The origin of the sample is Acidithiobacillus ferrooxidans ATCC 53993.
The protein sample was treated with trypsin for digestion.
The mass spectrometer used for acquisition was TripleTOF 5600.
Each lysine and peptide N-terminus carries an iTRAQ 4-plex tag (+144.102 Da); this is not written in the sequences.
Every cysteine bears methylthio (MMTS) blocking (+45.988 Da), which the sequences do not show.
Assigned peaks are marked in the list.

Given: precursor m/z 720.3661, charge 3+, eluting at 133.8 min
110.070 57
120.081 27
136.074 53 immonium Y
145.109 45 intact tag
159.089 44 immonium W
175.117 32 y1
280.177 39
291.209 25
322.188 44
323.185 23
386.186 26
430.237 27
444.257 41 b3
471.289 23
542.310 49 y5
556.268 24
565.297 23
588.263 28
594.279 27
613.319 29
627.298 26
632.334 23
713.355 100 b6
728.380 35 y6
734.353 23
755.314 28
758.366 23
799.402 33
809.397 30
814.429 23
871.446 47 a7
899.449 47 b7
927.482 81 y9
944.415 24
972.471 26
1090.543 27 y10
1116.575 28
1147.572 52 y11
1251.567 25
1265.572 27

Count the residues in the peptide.
Its length is 19 residues.

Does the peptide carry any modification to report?
No reportable modification.

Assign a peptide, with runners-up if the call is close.
ELGPGDWLGYGAAWQAPAR (high, 99%)